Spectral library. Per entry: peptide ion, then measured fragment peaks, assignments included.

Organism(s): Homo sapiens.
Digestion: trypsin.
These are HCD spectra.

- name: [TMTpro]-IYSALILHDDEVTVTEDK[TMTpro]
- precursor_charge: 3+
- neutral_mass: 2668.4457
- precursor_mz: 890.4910
m/e | RelativeIntensity | ion
110.071 | 92 | immonium H
230.170 | 11 | 
233.180 | 8 | 
251.150 | 10 | internal-LH
253.093 | 15 | internal-HD
305.215 | 16 | cleaved tag
368.120 | 14 | internal-HDD
388.288 | 8 | 
390.305 | 9 | a1+
418.299 | 32 | b1+
426.761 | 7 | 
451.321 | 43 | y1+
481.203 | 8 | internal-LHDD
497.162 | 17 | internal-HDDE
566.347 | 24 | y2+
581.362 | 11 | b2+
596.230 | 8 | 
610.246 | 8 | 
665.889 | 11 | b9++
666.390 | 15 | b9++ iso1
668.394 | 14 | b3+
679.267 | 8 | 
695.390 | 21 | y3+
723.401 | 25 | b10++
723.902 | 35 | b10++ iso1
739.432 | 65 | b4+
774.428 | 16 | 
787.923 | 28 | b11++
788.424 | 44 | b11++ iso1
796.438 | 56 | y4+
837.456 | 8 | b12++
837.959 | 14 | b12++ iso1
852.515 | 100 | b5+
878.977 | 10 | b13-H2O++
879.477 | 24 | 
895.505 | 22 | y5+
965.599 | 62 | b6+
996.552 | 31 | y6+
1078.684 | 29 | b7+
1095.624 | 9 | y7+
//
Certainty: 99%